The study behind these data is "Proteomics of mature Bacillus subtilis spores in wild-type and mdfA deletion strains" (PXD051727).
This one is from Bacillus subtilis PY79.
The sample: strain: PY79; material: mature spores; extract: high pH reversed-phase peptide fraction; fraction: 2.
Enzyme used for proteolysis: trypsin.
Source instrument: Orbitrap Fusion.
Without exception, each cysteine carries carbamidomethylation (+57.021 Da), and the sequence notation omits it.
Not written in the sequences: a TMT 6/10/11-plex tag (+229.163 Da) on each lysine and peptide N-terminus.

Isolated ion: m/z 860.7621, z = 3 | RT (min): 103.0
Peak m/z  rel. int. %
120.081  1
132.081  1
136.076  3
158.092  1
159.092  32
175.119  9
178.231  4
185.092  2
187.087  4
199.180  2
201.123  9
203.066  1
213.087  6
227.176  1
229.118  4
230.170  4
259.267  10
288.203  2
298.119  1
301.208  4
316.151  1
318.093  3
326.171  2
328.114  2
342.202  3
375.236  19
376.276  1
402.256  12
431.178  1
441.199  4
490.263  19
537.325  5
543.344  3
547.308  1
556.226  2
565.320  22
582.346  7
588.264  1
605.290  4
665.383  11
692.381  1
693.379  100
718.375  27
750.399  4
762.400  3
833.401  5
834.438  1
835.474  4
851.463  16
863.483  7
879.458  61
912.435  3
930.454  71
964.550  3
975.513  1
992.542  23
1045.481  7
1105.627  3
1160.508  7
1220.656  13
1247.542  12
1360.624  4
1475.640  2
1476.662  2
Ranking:
- ATYQWLIDISDDPDLN(+0.98)DSLR (99%)
Chemical formula: C111[13C]4H175N26[15N]O40
Theoretical neutral mass: 2579.2594 Da
Species: Bacillus subtilis
Peak labels:
136.08	imm Y
158.09	y(1)-NH3
159.09	imm W
175.12	y(1)
185.09	int. DP-CO
199.18	int. LI-CO
201.12	int. IS
203.07	int. SD
213.09	int. DP
227.18	int. LI
229.12	int. ID
230.17	intact tag
288.20	y(2)
301.21	b(1)
316.15	int. DIS
318.09	int. SDD
326.17	int. PDL
328.11	int. DDP
342.20	int. LID
375.24	y(3)
402.26	b(2)
431.18	int. DISD
441.20	int. DPDL
490.26	y(4)
537.33	a(3)
547.31	b(3)-H2O
556.23	int. PDLN(+0.98)D
565.32	b(3)
588.26	y(5)-NH3
605.29	y(5)
665.38	a(4)
693.38	b(4)
718.38	y(6)
833.40	y(7)
851.46	a(5)
879.46	b(5)
930.45	y(8)
964.55	a(6)
975.51	b(6)-NH3
992.54	b(6)
1045.48	y(9)
1105.63	b(7)
1160.51	y(10)
1220.66	b(8)
1247.54	y(11)
1360.62	y(12)
1475.64	y(13)